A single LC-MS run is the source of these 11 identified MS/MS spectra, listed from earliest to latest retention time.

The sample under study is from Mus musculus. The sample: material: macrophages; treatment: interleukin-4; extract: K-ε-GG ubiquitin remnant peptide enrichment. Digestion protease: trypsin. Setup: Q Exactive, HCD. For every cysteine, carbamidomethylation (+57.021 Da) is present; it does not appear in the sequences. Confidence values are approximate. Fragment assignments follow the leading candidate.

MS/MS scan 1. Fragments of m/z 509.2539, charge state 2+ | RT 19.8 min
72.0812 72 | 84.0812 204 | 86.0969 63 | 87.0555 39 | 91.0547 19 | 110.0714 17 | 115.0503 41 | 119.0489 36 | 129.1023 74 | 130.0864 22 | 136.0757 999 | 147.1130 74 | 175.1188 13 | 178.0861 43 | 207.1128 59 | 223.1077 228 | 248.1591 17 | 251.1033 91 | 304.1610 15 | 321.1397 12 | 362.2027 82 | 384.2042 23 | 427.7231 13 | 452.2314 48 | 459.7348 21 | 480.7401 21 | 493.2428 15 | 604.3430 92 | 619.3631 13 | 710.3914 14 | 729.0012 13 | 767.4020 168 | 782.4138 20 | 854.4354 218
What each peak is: 147.1130 y1 | 248.1591 y2 | 362.2027 y3 | 604.3430 y4 | 767.4020 y5 | 384.2042 y5^2 | 854.4354 y6 | 427.7231 y6^2 | 251.1033 b2 | 129.1023 y1-H2O | 130.0864 y1-NH3 | 223.1077 a2 | 493.2428 int. SYK(gg) | 84.0812 Imm-K-NH3 | 87.0555 Imm-N | 136.0757 Imm-Y
Likeliest peptide: YSYK(gg)NTK
Confidence in the match: 99%
Competing matches: none
Monoisotopic mass: 1016.4927 Da

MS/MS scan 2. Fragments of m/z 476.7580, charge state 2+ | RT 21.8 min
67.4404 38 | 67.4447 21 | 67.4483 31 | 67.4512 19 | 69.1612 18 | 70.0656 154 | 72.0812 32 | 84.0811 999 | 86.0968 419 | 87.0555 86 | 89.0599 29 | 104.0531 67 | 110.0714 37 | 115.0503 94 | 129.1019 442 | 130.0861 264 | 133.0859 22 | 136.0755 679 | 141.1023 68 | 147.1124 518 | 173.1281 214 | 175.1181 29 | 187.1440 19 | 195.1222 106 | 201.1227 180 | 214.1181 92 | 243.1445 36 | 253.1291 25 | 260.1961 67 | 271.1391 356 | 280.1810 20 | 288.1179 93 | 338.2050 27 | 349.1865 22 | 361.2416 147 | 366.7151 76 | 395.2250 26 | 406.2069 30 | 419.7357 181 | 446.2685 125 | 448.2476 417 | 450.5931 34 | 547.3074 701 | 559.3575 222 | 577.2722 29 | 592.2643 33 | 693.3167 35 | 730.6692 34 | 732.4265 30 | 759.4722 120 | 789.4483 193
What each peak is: 147.1124 y1 | 260.1961 y2 | 361.2416 y3 | 547.3074 y5 | 789.4483 y6 | 395.2250 y6^2 | 406.2069 b2 | 592.2643 b4 | 693.3167 b5 | 129.1019 y1-H2O | 130.0861 y1-NH3 | 288.1179 int. ADT | 84.0811 Imm-K-NH3 | 86.0968 Imm-L/I | 136.0755 Imm-Y
Likeliest peptide: YK(gg)ADTLK
Confidence in the match: 99%
Competing matches: none
Monoisotopic mass: 951.5025 Da

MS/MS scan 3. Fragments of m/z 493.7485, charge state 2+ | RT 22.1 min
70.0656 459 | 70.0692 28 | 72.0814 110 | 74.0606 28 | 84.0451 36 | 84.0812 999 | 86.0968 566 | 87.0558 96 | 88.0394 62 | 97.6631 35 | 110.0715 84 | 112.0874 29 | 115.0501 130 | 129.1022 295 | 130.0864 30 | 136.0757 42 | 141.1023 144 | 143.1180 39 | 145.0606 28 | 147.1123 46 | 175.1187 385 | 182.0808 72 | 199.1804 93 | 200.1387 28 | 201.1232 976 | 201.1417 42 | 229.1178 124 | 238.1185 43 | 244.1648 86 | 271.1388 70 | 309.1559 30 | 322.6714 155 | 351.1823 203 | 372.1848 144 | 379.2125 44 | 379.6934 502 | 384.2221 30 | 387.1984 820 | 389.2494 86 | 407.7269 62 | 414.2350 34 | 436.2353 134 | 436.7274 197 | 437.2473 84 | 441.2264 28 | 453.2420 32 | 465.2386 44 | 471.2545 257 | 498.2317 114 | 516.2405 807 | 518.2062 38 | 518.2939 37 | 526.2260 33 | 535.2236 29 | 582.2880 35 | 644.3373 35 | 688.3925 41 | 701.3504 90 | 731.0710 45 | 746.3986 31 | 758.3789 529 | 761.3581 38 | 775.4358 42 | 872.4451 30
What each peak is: 175.1187 y1 | 387.1984 y3 | 516.2405 y4 | 758.3789 y5 | 379.6934 y5^2 | 436.2353 y6^2 | 229.1178 b2 | 471.2545 b3 | 498.2317 y4-H2O | 453.2420 b3-H2O | 582.2880 b4-H2O | 88.0394 a1 | 201.1232 a2 | 372.1848 int. K(gg)E | 70.0656 Imm-P | 84.0451 Imm-E-H2O | 86.0968 Imm-L/I | 112.0874 Imm-R-NH3
Likeliest peptide: DLK(gg)EPDR
Confidence in the match: 95%
Competing matches: none
Monoisotopic mass: 985.4829 Da

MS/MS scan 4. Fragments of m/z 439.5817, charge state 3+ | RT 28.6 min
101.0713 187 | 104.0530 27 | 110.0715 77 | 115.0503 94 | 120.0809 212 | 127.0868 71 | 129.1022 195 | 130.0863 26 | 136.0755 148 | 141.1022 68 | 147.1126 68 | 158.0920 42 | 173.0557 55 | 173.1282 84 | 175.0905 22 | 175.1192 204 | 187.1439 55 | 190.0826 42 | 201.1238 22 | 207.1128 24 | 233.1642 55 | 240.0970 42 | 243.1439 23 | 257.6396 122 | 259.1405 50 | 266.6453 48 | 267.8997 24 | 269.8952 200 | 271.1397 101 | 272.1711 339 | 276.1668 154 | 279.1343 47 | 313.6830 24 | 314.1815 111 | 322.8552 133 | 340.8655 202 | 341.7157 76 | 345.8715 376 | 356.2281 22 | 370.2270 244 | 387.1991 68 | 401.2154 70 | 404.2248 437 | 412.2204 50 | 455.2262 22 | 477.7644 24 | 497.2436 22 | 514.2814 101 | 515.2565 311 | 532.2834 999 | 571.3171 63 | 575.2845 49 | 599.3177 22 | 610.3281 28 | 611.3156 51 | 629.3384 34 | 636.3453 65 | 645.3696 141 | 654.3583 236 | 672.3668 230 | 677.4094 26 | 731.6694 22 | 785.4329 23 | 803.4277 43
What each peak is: 175.1192 y1 | 276.1668 y2 | 404.2248 y3 | 532.2834 y4 | 266.6453 y4^2 | 645.3696 y5 | 803.4277 y7 | 314.1815 b2 | 401.2154 b3 | 571.3171 b5 | 672.3668 b6 | 158.0920 y1-NH3 | 259.1405 y2-NH3 | 387.1991 y3-NH3 | 515.2565 y4-NH3 | 257.6396 y4-H2O^2 | 785.4329 y7-H2O | 654.3583 b6-H2O | 173.1282 int. SL-CO | 201.1238 int. SL | 101.0713 Imm-Q
Likeliest peptide: AK(gg)SLGTIQQTR
Confidence in the match: 99%
Competing matches: none
Monoisotopic mass: 1315.7208 Da

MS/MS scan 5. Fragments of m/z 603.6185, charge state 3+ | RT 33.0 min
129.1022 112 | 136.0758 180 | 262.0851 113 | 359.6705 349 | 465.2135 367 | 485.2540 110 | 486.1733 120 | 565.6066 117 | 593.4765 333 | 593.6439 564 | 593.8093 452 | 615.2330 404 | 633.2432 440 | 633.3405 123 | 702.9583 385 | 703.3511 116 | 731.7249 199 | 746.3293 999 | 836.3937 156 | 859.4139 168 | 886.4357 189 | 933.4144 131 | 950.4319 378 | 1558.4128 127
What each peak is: 465.2135 y4 | 836.3937 y6 | 950.4319 y7 | 262.0851 b2 | 486.1733 b4 | 633.2432 b5 | 746.3293 b6 | 859.4139 b7 | 129.1022 y1-H2O | 886.4357 y7-CH4SO | 933.4144 y7-NH3 | 615.2330 b5-H2O | 485.2540 int. HSFI
Likeliest peptide: TCHSFIINEK(gg)M(ox)NGK
Confidence in the match: 99%
Competing matches: none
Monoisotopic mass: 1807.8345 Da

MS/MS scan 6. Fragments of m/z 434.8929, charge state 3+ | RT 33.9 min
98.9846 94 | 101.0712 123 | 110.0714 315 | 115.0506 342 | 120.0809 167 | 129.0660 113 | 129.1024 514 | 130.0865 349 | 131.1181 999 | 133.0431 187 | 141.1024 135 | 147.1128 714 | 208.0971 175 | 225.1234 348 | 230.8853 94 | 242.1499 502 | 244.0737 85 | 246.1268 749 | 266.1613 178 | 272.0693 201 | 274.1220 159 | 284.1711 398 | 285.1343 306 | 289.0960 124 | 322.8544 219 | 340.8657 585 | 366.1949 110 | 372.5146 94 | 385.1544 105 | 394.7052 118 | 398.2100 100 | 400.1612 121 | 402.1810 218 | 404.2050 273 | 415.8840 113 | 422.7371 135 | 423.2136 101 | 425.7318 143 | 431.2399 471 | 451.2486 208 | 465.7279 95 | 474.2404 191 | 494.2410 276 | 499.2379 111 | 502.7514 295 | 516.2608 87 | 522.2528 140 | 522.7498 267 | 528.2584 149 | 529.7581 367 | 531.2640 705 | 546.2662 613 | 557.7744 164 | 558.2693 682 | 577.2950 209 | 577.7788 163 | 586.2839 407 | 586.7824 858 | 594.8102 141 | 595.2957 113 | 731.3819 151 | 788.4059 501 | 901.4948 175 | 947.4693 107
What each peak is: 147.1128 y1 | 284.1711 y2 | 431.2399 y3 | 546.2662 y4 | 788.4059 y5 | 394.7052 y5^2 | 901.4948 y6 | 451.2486 y6^2 | 531.2640 y7^2 | 595.2957 y8^2 | 242.1499 b2 | 402.1810 b3 | 129.1024 y1-H2O | 130.0865 y1-NH3 | 266.1613 y2-H2O | 528.2584 y4-H2O | 522.2528 y7-H2O^2 | 522.7498 y7-NH3^2 | 586.2839 y8-H2O^2 | 586.7824 y8-NH3^2 | 225.1234 b2-NH3 | 385.1544 b3-NH3 | 246.1268 int. CL-CO | 274.1220 int. CL | 285.1343 int. FH | 289.0960 int. QC | 400.1612 int. DFH | 516.2608 int. CLK(gg) | 101.0712 Imm-Q | 110.0714 Imm-H | 120.0809 Imm-F | 133.0431 Imm-C(cam)
Likeliest peptide: LQCLK(gg)DFHK
Confidence in the match: 99%
Competing matches: none
Monoisotopic mass: 1301.6550 Da

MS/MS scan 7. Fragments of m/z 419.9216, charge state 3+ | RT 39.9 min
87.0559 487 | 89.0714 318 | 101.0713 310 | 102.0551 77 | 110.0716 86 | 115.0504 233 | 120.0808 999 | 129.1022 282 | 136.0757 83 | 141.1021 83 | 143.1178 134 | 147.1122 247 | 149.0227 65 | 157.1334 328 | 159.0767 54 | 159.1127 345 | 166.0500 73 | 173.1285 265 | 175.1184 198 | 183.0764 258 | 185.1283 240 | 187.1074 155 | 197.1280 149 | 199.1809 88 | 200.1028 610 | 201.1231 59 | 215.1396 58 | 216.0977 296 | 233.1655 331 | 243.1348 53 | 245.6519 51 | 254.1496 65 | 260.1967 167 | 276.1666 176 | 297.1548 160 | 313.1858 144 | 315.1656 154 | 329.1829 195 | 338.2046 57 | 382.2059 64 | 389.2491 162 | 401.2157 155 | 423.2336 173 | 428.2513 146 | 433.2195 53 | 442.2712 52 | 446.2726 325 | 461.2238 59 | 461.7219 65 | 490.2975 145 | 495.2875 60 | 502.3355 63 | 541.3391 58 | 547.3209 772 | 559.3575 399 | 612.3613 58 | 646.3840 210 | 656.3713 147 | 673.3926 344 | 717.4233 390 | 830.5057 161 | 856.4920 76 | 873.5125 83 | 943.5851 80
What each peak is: 147.1122 y1 | 389.2491 y2 | 446.2726 y3 | 547.3209 y4 | 646.3840 y5 | 717.4233 y6 | 830.5057 y7 | 943.5851 y8 | 187.1074 b2 | 315.1656 b3 | 428.2513 b4 | 541.3391 b5 | 612.3613 b6 | 129.1022 y1-H2O | 297.1548 b3-H2O | 159.1127 a2 | 329.1829 int. SQL | 401.2157 int. TGK(gg) | 101.0713 Imm-Q
Likeliest peptide: VSQLLAVTGK(gg)K
Confidence in the match: 99%
Competing matches: none
Monoisotopic mass: 1256.7452 Da

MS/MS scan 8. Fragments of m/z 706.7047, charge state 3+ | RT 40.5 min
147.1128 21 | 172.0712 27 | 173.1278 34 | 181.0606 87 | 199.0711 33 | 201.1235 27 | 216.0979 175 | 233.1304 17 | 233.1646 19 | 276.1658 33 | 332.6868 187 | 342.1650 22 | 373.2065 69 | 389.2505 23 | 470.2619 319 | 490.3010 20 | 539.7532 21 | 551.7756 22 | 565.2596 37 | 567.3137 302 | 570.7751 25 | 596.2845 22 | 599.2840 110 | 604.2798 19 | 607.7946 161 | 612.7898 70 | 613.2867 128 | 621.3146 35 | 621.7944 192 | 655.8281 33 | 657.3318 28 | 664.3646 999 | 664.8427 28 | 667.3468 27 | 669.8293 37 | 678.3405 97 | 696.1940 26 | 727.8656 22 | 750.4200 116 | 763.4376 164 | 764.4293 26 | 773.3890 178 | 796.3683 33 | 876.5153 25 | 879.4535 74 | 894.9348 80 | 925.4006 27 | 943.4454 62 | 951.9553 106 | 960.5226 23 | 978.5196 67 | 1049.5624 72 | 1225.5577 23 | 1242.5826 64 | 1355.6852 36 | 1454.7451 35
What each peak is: 147.1128 y1 | 373.2065 y3 | 470.2619 y4 | 567.3137 y5 | 664.3646 y6 | 332.6868 y6^2 | 763.4376 y7 | 876.5153 y8 | 201.1235 b2 | 1242.5826 b10 | 621.7944 b10^2 | 1355.6852 b11 | 678.3405 b11^2 | 1454.7451 b12 | 727.8656 b12^2 | 539.7532 b9-NH3^2 | 1225.5577 b10-NH3 | 612.7898 b10-H2O^2 | 613.2867 b10-NH3^2 | 669.8293 b11-NH3^2 | 173.1278 a2 | 172.0712 int. NG | 216.0979 int. SQ
Likeliest peptide: LSEK(gg)HSQNGFIVPPPPEK
Confidence in the match: 90%
Competing matches: none
Monoisotopic mass: 2117.0906 Da

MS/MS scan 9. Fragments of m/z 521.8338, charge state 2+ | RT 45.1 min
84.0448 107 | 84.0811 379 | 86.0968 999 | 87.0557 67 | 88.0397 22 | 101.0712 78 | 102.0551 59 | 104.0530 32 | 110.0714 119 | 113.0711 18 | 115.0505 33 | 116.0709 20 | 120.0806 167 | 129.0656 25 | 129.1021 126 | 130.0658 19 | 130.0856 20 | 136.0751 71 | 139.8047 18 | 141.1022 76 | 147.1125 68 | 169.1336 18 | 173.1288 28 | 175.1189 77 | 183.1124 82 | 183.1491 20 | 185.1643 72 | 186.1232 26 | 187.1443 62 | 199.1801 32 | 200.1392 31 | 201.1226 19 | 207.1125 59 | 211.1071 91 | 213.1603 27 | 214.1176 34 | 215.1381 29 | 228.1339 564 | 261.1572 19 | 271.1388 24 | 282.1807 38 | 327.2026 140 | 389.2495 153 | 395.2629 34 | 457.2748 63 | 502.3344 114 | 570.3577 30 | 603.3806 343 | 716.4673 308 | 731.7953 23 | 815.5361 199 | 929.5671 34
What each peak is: 147.1125 y1 | 389.2495 y2 | 502.3344 y3 | 603.3806 y4 | 716.4673 y5 | 815.5361 y6 | 228.1339 b2 | 327.2026 b3 | 129.1021 y1-H2O | 130.0856 y1-NH3 | 211.1071 b2-NH3 | 200.1392 a2 | 185.1643 int. VL-CO | 186.1232 int. NV-CO | 187.1443 int. LT-CO | 213.1603 int. VL | 214.1176 int. NV | 215.1381 int. LT | 457.2748 int. TLK(gg) | 570.3577 int. LTLK(gg) | 84.0811 Imm-K-NH3 | 86.0968 Imm-L/I | 87.0557 Imm-N
Likeliest peptide: LNVLTLK(gg)K
Confidence in the match: 99%
Competing matches: none
Monoisotopic mass: 1041.6546 Da

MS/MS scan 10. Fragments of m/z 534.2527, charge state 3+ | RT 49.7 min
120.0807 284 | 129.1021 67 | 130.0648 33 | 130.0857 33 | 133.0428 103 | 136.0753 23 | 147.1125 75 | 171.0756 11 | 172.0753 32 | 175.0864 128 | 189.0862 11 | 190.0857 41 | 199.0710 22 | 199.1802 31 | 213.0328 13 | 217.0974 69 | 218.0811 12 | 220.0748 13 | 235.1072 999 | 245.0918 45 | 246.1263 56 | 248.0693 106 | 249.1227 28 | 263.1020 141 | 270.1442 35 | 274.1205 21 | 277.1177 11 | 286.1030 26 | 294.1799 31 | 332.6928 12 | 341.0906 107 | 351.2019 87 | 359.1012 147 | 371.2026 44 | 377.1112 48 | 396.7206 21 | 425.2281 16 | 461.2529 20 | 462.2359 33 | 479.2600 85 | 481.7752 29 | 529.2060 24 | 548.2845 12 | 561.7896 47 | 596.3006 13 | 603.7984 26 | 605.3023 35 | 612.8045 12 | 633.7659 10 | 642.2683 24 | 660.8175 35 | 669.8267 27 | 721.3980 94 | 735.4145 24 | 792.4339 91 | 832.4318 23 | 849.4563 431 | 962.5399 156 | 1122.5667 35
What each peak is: 147.1125 y1 | 294.1799 y2 | 351.2019 y3 | 479.2600 y4 | 721.3980 y5 | 792.4339 y6 | 396.7206 y6^2 | 849.4563 y7 | 425.2281 y7^2 | 962.5399 y8 | 481.7752 y8^2 | 1122.5667 y9 | 561.7896 y9^2 | 605.3023 y10^2 | 669.8267 y11^2 | 263.1020 b2 | 129.1021 y1-H2O | 130.0857 y1-NH3 | 461.2529 y4-H2O | 462.2359 y4-NH3 | 832.4318 y7-NH3 | 596.3006 y10-H2O^2 | 660.8175 y11-H2O^2 | 245.0918 b2-H2O | 235.1072 a2 | 220.0748 int. SC-CO | 246.1263 int. CL-CO | 248.0693 int. SC | 249.1227 int. FE-CO | 274.1205 int. CL | 277.1177 int. FE | 359.1012 int. ESC-H2O | 371.2026 int. K(gg)Q | 377.1112 int. ESC | 120.0807 Imm-F | 133.0428 Imm-C(cam)
Likeliest peptide: DFESCLGAK(gg)QGFK
Confidence in the match: 99%
Competing matches: none
Monoisotopic mass: 1599.7351 Da

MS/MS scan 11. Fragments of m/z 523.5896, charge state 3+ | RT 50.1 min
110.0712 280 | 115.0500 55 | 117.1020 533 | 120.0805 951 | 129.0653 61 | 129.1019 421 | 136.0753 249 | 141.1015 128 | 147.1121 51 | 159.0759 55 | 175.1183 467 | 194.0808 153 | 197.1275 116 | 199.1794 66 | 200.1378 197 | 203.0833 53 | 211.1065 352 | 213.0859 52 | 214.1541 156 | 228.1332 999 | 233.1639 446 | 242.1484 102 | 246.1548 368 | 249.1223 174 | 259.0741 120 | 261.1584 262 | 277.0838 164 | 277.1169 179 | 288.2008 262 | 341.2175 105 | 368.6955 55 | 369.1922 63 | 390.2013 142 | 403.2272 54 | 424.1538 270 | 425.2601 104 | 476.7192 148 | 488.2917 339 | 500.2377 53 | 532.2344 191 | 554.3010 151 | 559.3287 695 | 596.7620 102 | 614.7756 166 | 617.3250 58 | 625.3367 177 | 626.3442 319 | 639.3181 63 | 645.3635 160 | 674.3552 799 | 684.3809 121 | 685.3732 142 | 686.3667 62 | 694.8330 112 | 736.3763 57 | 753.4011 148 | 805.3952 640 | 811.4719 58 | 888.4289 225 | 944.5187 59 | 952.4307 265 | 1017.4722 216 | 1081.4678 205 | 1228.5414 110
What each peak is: 175.1183 y1 | 246.1548 y2 | 559.3287 y4 | 674.3552 y5 | 805.3952 y6 | 952.4307 y7 | 476.7192 y7^2 | 1228.5414 y9 | 614.7756 y9^2 | 228.1332 b2 | 341.2175 b3 | 617.3250 b5 | 1081.4678 b9 | 888.4289 y7-CH4SO | 1017.4722 y8-CH4SO | 532.2344 y8-H2O^2 | 211.1065 b2-NH3 | 200.1378 a2 | 214.1541 int. QI-CO | 233.1639 int. IF-CO | 242.1484 int. QI | 249.1223 int. FE-CO | 259.0741 int. EM(ox)-H2O | 261.1584 int. IF | 277.0838 int. EM(ox) | 277.1169 int. FE | 390.2013 int. IFE | 424.1538 int. FEM(ox) | 120.0805 Imm-F
Likeliest peptide: VQIFEM(ox)MDAK(gg)AR
Confidence in the match: 95%
Competing matches: none
Monoisotopic mass: 1567.7487 Da